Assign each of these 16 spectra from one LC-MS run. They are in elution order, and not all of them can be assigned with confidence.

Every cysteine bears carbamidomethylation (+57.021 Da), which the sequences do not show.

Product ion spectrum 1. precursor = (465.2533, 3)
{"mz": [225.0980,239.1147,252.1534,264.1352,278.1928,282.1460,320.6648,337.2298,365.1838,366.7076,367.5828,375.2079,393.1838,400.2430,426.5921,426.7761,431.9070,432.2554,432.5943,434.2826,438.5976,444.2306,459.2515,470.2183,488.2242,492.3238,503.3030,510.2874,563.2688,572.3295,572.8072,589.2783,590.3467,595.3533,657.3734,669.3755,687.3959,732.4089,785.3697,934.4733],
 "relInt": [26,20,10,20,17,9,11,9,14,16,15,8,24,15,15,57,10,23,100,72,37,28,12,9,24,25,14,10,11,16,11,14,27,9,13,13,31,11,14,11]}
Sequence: R(+6)PDS(ph)PTR(+6)PTLR(+6) 50%
Measured neutral mass: 1392.738 Da
Labelled peaks: 375.2079 b3, 426.7761 y7++, 432.5943 precursor-H3PO4+++, 444.2306 b4-H3PO4, 459.2515 precursor-H2O+++, 492.3238 y4

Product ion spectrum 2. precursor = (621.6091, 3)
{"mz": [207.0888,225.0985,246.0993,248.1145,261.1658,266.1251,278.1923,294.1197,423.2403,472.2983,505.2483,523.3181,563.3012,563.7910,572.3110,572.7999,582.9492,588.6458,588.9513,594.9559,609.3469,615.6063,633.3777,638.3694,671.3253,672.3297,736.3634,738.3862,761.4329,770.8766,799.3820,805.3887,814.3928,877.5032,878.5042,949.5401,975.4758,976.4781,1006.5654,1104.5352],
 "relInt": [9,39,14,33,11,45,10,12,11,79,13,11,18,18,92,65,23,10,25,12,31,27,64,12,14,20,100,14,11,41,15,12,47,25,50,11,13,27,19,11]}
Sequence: HSS(ph)PTEER(+6)DEPAYPR(+6) 99%
PTMs: phosphorylation on S3, a heavy SILAC label on R8 and a heavy SILAC label on R15
Source protein: Mitogen-activated protein kinase kinase kinase 4 (MAP3K4, Q9Y6R4)
Measured neutral mass: 1861.805 Da
Labelled peaks: 207.0888 b2-H2O, 225.0985 b2, 261.1658 y2-NH3, 278.1923 y2, 294.1197 b3-H3PO4, 563.7910 y9-H2O++, 572.7999 y9++, 588.9513 precursor-H3PO4+++, 609.3469 y5, 615.6063 precursor-H2O+++, 736.3634 y12++, 738.3862 y6, 770.8766 y13-H3PO4++, 814.3928 y14-H3PO4++

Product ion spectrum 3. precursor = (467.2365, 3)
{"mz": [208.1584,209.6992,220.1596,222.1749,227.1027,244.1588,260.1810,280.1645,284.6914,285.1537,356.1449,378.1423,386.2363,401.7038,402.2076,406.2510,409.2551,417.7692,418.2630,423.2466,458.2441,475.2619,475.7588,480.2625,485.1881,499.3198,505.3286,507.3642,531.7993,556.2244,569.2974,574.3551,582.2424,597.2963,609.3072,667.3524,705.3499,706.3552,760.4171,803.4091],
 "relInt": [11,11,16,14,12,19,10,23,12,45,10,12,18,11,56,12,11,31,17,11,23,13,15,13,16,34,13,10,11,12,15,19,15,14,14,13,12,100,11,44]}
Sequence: SK(+4)S(ph)PLPPEEEAK(+4) 95%
PTMs: a SILAC label on K2, phosphorylation on S3 and a SILAC label on K12
Source protein: Heterogeneous nuclear ribonucleoprotein U-like protein 2 (HNRNPUL2, Q1KMD3)
Measured neutral mass: 1398.688 Da
Labelled peaks: 220.1596 b2, 222.1749 y2, 227.1027 int. PE, 356.1449 int. PEE, 378.1423 int. S(ph)PL, 386.2363 b4-H3PO4, 402.2076 y7++, 480.2625 y4, 485.1881 int. PEEE, 499.3198 b5-H3PO4, 556.2244 int. PEEEA, 569.2974 a5, 582.2424 int. PPEEE, 597.2963 b5, 609.3072 y5, 706.3552 y6, 803.4091 y7

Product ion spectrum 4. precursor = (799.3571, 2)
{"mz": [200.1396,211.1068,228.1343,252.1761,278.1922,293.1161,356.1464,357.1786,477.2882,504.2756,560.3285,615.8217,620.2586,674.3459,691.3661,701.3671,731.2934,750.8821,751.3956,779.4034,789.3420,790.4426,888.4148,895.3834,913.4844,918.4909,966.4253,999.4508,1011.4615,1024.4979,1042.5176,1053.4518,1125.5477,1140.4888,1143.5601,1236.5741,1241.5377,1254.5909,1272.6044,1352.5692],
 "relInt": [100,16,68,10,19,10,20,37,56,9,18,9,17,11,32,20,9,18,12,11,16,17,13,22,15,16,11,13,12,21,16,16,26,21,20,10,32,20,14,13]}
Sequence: NLETSSAFQSSS(ph)QK(+4) 60%; or NLETSSAFQSS(ph)SQK(+4) 25%; or NLETSSAFQS(ph)SSQK(+4) 15%
Too few site-determining ions to place the modification firmly.
Source protein: Zinc finger protein 281 (ZNF281, Q9Y2X9)
Measured neutral mass: 1596.700 Da
Labelled peaks for the leading candidate: 200.1396 a2, 211.1068 b2-NH3, 228.1343 b2, 357.1786 b3, 620.2586 y5, 731.2934 y6-NH3, 895.3834 y7, 966.4253 y8, 1042.5176 y10-H3PO4, 1053.4518 y9, 1140.4888 y10, 1143.5601 y11-H3PO4, 1241.5377 y11, 1272.6044 y12-H3PO4, 1352.5692 y12-H2O

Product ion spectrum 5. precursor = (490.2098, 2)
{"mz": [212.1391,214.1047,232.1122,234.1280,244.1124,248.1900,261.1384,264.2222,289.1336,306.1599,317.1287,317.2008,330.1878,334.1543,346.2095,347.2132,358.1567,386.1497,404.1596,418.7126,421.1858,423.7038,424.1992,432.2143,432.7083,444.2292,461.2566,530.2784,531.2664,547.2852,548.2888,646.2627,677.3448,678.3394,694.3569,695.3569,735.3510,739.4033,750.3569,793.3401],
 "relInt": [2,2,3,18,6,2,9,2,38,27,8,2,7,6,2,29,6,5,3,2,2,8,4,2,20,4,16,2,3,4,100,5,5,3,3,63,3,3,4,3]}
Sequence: WFSNPS(ph)R(+6) 99%
PTMs: phosphorylation on S6 and a heavy SILAC label on R7
Source protein: Eukaryotic translation initiation factor 4E transporter (EIF4ENIF1, Q9NRA8)
Measured neutral mass: 978.405 Da
Labelled peaks: 306.1599 a2, 334.1543 b2, 347.2132 y3-H3PO4, 421.1858 b3, 461.2566 y4-H3PO4, 548.2888 y5-H3PO4, 646.2627 y5, 695.3569 y6-H3PO4, 793.3401 y6

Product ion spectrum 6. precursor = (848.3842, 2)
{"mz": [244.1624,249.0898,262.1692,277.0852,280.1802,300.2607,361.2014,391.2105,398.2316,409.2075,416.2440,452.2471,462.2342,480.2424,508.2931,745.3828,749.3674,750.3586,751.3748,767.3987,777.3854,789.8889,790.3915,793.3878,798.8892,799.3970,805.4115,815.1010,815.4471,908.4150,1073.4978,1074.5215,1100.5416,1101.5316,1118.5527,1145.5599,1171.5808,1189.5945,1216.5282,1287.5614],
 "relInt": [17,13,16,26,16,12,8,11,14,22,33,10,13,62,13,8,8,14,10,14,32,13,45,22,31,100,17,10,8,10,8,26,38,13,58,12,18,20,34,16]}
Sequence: M(ox)EK(+4)APIDTS(ph)DVEEK(+4) 70%; or M(ox)EK(+4)APIDT(ph)SDVEEK(+4) 30%
Too few site-determining ions to place the modification firmly.
Source protein: Exosome complex component RRP45 (EXOSC9, Q06265)
Measured neutral mass: 1694.754 Da
Labelled peaks for the leading candidate: 249.0898 a2, 262.1692 y2-H2O, 277.0852 b2, 280.1802 y2, 391.2105 y3-H2O, 409.2075 b3, 416.2440 b4-CH4SO, 452.2471 a4, 462.2342 b4-H2O, 480.2424 b4, 508.2931 y4, 793.3878 y7-H3PO4, 799.3970 precursor-H3PO4++, 805.4115 b7, 908.4150 y8-H3PO4, 1118.5527 y10-H3PO4, 1216.5282 y10, 1287.5614 b11

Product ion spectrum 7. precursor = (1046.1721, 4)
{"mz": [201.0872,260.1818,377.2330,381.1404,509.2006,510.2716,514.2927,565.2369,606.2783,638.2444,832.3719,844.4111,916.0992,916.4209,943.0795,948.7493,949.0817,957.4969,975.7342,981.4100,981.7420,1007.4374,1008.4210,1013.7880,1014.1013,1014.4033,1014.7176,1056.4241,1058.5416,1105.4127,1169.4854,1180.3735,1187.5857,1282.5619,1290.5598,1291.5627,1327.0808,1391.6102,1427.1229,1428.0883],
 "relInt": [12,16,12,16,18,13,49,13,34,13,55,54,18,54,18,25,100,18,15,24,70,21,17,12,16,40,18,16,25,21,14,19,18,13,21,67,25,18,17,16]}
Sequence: QAS(ph)EQENEDSMAEAPESNHPEDQETMETISQDPEHK(+4) 60%; or QASEQENEDS(ph)MAEAPESNHPEDQETMETISQDPEHK(+4) 30%
Too few site-determining ions to place the modification firmly.
Source protein: tRNA (adenine(58)-N(1))-methyltransferase non-catalytic subunit TRM6 (TRMT6, Q9UJA5)
Measured neutral mass: 4180.659 Da
Labelled peaks for the leading candidate: 514.2927 y4, 565.2369 int. PESNH, 844.4111 y7, 957.4969 y8, 1058.5416 y9, 1180.3735 b10-H2O, 1187.5857 y10, 1282.5619 y22-H2O++, 1291.5627 y22++, 1327.0808 y23++, 1391.6102 y24++, 1427.1229 y25++

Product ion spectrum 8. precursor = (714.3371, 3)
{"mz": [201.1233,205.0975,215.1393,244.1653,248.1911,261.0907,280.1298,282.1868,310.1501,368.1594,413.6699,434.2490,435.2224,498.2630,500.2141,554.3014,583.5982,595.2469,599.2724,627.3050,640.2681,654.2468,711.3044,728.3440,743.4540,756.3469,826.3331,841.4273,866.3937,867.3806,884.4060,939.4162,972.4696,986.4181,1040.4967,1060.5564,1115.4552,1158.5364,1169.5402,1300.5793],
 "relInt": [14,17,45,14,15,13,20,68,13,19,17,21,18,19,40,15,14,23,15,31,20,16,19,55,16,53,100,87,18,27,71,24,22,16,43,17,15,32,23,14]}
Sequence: R(+6)TST(ph)PVIMEGVQEETDTR(+6) 60%; or R(+6)TS(ph)TPVIMEGVQEETDTR(+6) 30%; or R(+6)T(ph)STPVIMEGVQEETDTR(+6) 10%
Too few site-determining ions to place the modification firmly.
Source protein: Biorientation of chromosomes in cell division protein 1-like 1 (BOD1L1, Q8NFC6)
Measured neutral mass: 2139.989 Da
Labelled peaks for the leading candidate: 261.0907 int. ME, 282.1868 y2, 434.2490 b4-H3PO4, 498.2630 y4, 627.3050 y5, 728.3440 b6, 743.4540 b7-H3PO4, 756.3469 y6, 841.4273 b7, 866.3937 y7-H2O, 867.3806 y7-NH3, 884.4060 y7, 939.4162 y16++, 972.4696 b8, 1040.4967 y9, 1060.5564 b10-H3PO4, 1158.5364 b10, 1169.5402 y10, 1300.5793 y11

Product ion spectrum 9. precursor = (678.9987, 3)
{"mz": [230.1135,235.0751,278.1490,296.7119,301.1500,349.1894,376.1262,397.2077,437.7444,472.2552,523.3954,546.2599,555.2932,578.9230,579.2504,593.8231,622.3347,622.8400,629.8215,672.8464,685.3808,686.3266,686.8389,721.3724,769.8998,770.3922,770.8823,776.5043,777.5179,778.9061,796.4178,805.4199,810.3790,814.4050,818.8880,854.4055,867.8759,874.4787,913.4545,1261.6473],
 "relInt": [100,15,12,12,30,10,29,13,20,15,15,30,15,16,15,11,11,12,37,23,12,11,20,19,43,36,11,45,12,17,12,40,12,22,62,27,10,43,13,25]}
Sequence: SM(ox)GTGDTPGLEVPSS(ph)PLR(+6)K(+4) 75%
Measured neutral mass: 2033.974 Da
Labelled peaks: 235.0751 b2, 296.7119 y5-H3PO4++, 437.7444 y7++, 523.3954 y4, 685.3808 y12++, 776.5043 y7-H3PO4, 874.4787 y7

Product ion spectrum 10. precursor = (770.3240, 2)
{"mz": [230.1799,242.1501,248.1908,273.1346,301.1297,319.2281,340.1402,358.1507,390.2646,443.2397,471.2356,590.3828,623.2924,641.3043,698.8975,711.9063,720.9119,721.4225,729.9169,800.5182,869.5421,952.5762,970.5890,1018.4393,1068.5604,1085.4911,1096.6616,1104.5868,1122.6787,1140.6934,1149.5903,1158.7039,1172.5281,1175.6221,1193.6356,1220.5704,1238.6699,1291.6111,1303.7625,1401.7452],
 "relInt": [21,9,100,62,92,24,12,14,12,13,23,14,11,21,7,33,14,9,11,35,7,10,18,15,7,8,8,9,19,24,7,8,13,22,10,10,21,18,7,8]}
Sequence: S(ph)SLSGDEEDELFK(+4) 35%; or SS(ph)LSGDEEDELFK(+4) 20%
Too few site-determining ions to place the modification firmly.
Measured neutral mass: 1538.633 Da
Labelled peaks for the leading candidate: 1085.4911 y9, 1172.5281 y10

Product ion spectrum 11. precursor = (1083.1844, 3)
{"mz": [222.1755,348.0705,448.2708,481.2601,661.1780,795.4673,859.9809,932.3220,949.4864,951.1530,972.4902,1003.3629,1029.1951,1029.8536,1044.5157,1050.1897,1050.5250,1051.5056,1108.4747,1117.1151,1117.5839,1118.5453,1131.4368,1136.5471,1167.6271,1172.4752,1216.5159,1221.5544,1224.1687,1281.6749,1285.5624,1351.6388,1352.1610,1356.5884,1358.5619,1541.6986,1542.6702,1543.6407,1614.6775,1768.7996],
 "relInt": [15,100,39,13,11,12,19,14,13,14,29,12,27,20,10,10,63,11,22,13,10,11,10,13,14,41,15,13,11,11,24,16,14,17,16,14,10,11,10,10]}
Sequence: S(ph)FSM(ox)HDLTTIQGDEPVGQR(+6)PYQPLPEAK(+4) 70%; or SFS(ph)M(ox)HDLTTIQGDEPVGQR(+6)PYQPLPEAK(+4) 20%
Too few site-determining ions to place the modification firmly.
Source protein: Receptor expression-enhancing protein 3 (REEP3, Q6NUK4)
Measured neutral mass: 3246.531 Da
Labelled peaks for the leading candidate: 222.1755 y2, 448.2708 y4, 795.4673 y14++, 859.9809 y15++, 949.4864 y25+++, 1050.5250 precursor-H3PO4+++, 1117.1151 y20++, 1167.6271 y21++, 1224.1687 y22++, 1281.6749 y23++, 1351.6388 b24-H3PO4++

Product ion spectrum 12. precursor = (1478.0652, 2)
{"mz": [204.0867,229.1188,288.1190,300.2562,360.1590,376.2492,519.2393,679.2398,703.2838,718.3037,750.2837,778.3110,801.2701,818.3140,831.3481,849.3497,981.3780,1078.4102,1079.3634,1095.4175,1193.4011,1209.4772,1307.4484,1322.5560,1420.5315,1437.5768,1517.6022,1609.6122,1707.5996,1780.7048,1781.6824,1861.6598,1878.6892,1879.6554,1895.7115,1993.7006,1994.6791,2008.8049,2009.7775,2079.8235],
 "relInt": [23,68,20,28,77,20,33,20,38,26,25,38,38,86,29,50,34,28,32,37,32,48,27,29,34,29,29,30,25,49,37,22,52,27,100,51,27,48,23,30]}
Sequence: VEMMSEAALNGN(deam)GDDLNNYDS(ph)DDQEK 75%; or VEMMSEAALN(deam)GNGDDLNNYDS(ph)DDQEK 15%
Source protein: CAP-Gly domain-containing linker protein 1 (CLIP1, P30622)
Measured neutral mass: 2954.116 Da
Labelled peaks for the leading candidate: 229.1188 b2, 288.1190 int. SEA, 360.1590 b3, 519.2393 y4, 703.2838 y6-H3PO4, 778.3110 b7, 801.2701 y6, 818.3140 y7-H3PO4, 831.3481 b8-H2O, 849.3497 b8, 981.3780 y8-H3PO4, 1079.3634 y8, 1095.4175 y9-H3PO4, 1193.4011 y9, 1209.4772 y10-H3PO4, 1307.4484 y10, 1322.5560 y11-H3PO4, 1420.5315 y11, 1437.5768 y12-H3PO4, 1517.6022 b15-H2O, 1609.6122 y14-H3PO4, 1707.5996 y14, 1781.6824 y16-H3PO4, 1861.6598 y16-H2O, 1879.6554 y16, 1895.7115 y17-H3PO4, 1993.7006 y17, 2008.8049 y18-H3PO4, 2079.8235 y19-H3PO4

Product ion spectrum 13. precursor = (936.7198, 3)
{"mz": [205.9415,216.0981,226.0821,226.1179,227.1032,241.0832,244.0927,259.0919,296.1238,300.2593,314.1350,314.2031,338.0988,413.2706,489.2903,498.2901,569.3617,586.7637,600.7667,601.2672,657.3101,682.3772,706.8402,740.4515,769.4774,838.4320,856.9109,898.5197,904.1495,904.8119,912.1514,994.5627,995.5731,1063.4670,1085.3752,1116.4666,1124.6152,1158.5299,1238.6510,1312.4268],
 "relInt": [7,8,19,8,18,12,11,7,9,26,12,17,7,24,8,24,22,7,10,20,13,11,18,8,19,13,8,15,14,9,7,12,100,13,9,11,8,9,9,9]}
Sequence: AAYGDLS(ph)S(ph)EEEEENEPESLGVVYK(+4) 65%; or AAY(ph)GDLS(ph)SEEEEENEPESLGVVYK(+4) 15%; or AAY(ph)GDLSS(ph)EEEEENEPESLGVVYK(+4) 10%
Too few site-determining ions to place the modification firmly.
Source protein: E3 ubiquitin-protein ligase RNF113A (RNF113A, O15541)
Measured neutral mass: 2807.138 Da
Labelled peaks for the leading candidate: 216.0981 int. EN-CO, 226.0821 int. EN-H2O, 227.1032 int. EP, 241.0832 int. EE-H2O, 244.0927 int. EN, 259.0919 int. EE, 296.1238 int. PES-H2O, 314.1350 int. PES, 314.2031 y2, 413.2706 y3, 489.2903 y9-H2O++, 498.2901 y9++, 569.3617 y5, 769.4774 y7, 898.5197 y8, 995.5731 y9, 1085.3752 b10-H3PO4, 1124.6152 y10, 1238.6510 y11

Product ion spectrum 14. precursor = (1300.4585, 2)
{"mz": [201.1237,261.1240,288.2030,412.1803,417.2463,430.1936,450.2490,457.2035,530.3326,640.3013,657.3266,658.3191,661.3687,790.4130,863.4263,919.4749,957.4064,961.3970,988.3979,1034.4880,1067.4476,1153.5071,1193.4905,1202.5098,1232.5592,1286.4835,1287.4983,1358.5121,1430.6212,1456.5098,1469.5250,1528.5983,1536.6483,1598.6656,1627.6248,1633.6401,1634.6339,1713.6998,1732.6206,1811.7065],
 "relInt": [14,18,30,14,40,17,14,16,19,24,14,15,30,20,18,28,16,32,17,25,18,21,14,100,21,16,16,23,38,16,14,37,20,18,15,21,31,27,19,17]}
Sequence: TAAGEYDS(ph)VS(ph)ES(ph)EDEEMLEIR 65%; or TAAGEY(ph)DSVS(ph)ES(ph)EDEEMLEIR 20%
Too few site-determining ions to place the modification firmly.
Source protein: GTP-binding protein 4 (GTPBP4, Q9BZE4)
Measured neutral mass: 2598.902 Da
Labelled peaks for the leading candidate: 288.2030 y2, 412.1803 b5-H2O, 417.2463 y3, 430.1936 b5, 530.3326 y4, 661.3687 y5, 790.4130 y6, 1034.4880 y8, 1528.5983 y12-H3PO4

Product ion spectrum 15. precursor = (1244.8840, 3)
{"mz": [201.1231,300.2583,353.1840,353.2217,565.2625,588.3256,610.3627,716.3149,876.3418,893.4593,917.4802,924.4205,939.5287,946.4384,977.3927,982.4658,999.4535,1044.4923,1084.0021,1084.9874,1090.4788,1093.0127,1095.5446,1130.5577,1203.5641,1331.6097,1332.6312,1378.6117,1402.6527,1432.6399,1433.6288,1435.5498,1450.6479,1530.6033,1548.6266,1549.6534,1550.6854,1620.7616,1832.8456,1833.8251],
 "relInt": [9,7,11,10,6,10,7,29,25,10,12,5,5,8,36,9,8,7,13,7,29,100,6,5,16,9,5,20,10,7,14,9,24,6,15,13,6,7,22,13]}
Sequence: LGT(ph)PEANGQEENDLPPGTPDAFAQLLTCPYCDR(+6) 90%
PTMs: phosphorylation on T3 and a heavy SILAC label on R33
Source protein: Zinc finger E-box-binding homeobox 2 (ZEB2, O60315)
Measured neutral mass: 3731.630 Da
Labelled peaks: 353.1840 int. PPGT, 565.2625 int. PPGTPD, 716.3149 y5, 876.3418 y6, 977.3927 y7, 1044.4923 y18++, 1084.0021 y19-H2O++, 1090.4788 y8, 1093.0127 y19++, 1203.5641 y9, 1331.6097 y10, 1402.6527 y11, 1435.5498 b13, 1450.6479 b14-H3PO4, 1530.6033 b14-H2O, 1548.6266 b14, 1620.7616 y13, 1832.8456 y15

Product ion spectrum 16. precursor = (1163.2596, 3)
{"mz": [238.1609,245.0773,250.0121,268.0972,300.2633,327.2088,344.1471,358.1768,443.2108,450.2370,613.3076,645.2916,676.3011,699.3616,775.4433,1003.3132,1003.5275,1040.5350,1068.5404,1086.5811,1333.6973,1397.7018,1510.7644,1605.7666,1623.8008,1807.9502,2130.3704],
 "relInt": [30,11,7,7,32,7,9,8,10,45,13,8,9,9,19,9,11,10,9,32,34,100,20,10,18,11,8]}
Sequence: EDVVLGR(+6)PMT(ph)PTQIGPSLLPIM(ox)WQLYPDGR(+6) 80%; or EDVVLGR(+6)PMTPT(ph)QIGPSLLPIM(ox)WQLYPDGR(+6) 10%
Too few site-determining ions to place the modification firmly.
Source protein: T-cell leukemia/lymphoma protein 1A (TCL1A, P56279)
Measured neutral mass: 3486.757 Da
Labelled peaks for the leading candidate: 238.1609 y2, 245.0773 b2, 344.1471 b3, 443.2108 b4, 450.2370 y4, 613.3076 b6, 699.3616 y11++, 775.4433 b7, 1003.5275 b9, 1040.5350 y8, 1086.5811 b10-H3PO4, 1333.6973 y11-CH4SO, 1397.7018 y11, 1510.7644 y12, 1605.7666 b14-H2O, 1623.8008 b14, 1807.9502 y15

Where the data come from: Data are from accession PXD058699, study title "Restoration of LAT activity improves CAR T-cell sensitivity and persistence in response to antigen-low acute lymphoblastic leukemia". This one is from Homo sapiens. Sample details: strain: Jurkat (CD22BBz CAR clone) co-incubated with NALM6; material: cells; time: 15 min co-incubation; extract: phosphopeptides (TiO2 and Fe-NTA enrichment); fraction: high pH fraction 5. The digest was prepared with trypsin. Mass spectrometer Q Exactive HF-X, fragmentation HCD.